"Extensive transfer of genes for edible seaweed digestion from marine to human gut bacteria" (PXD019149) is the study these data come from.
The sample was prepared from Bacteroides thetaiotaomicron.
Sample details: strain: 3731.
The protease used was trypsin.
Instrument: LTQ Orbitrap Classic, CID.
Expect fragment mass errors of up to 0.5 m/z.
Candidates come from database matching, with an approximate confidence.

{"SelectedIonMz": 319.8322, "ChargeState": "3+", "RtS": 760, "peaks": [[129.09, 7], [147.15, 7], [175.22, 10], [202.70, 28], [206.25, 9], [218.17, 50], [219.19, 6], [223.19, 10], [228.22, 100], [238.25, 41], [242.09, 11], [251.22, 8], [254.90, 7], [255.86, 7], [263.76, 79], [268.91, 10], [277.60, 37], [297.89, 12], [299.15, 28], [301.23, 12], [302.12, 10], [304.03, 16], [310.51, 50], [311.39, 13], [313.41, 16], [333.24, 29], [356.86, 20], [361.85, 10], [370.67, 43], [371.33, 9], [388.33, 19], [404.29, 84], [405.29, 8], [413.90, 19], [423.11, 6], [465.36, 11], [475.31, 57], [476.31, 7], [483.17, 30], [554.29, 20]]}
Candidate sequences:
  MHTIAADAK, high
Formula: C40H68N12O13S
Theoretical neutral mass: 956.4750 Da
Error: -0.2 ppm
Explained intensity: 54%
Bonds covered: 6 of 8
Neutral mass: 956.475 Da
Labelled peaks: {"y1": 147.15, "y2": 218.17, "y3": 333.24, "y4": 404.29, "y4 2+": 202.70, "y5": 475.31, "y5 2+": 238.25, "y8 2+": 413.90, "b4": 483.17, "b4 2+": 242.09, "b5": 554.29, "b5 2+": 277.60, "b6 2+": 313.41, "b7 2+": 370.67, "y1-H2O": 129.09, "b2-H2O": 251.22, "b7-H2O 2+": 361.85, "y4 iso1": 405.29, "y5 iso1": 476.31}